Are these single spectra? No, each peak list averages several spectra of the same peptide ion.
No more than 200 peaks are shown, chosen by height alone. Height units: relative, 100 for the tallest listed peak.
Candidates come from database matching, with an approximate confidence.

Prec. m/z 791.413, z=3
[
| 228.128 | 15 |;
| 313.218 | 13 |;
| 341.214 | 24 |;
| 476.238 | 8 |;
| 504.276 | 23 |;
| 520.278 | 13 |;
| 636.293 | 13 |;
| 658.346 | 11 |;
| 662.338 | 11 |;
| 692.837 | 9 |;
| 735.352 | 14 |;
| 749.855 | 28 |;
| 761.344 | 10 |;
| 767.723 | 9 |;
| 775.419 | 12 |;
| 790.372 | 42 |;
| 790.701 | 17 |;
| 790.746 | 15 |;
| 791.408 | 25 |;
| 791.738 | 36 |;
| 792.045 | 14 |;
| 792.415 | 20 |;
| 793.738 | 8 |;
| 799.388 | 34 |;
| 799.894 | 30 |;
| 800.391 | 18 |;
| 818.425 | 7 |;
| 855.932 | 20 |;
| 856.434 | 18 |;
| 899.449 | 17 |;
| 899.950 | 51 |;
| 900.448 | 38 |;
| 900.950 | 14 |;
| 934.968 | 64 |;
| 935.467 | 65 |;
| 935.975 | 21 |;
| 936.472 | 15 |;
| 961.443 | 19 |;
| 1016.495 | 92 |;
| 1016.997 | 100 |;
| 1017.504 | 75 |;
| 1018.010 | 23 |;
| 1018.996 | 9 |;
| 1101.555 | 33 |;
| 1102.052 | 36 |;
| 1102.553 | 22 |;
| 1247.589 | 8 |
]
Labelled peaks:
636.293: y12 2+
692.837: y13 2+ +I
749.855: y14 2+ +N
799.388: y15 2+ +V
855.932: y16 2+ +L
899.449: y17 2+ +S
934.968: y18 2+ +A
1016.495: y19 2+ +Y
1101.555: y21 2+ +GL
767.723: y22 3+ +V
228.128: b3 +AVG
341.214: b4 +L
504.276: b5 +Y
662.338: b7 +AS
775.419: b8 +L
313.218: a4
791.408: p 3+
791.738: p 3+ isotope
799.894: y15 2+ isotope
800.391: y15 2+ 2nd isotope
856.434: y16 2+ isotope
935.467: y18 2+ isotope
935.975: y18 2+ 2nd isotope
936.472: y18 2+ 3rd isotope
1016.997: y19 2+ isotope
1017.504: y19 2+ 2nd isotope
1018.010: y19 2+ 3rd isotope
1102.052: y21 2+ isotope
1102.553: y21 2+ 2nd isotope
Assignment: AVGLYASLVNIN(deam)AYHQPGVEAGK (confidence 0.60) or AVGLYASLVNINAYHQ(deam)PGVEAGK (confidence 0.30) or none of these (confidence 0.10)
These differ only in where the modification sits.

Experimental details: Material from Zea mays was analysed. Ions fragmented via CID.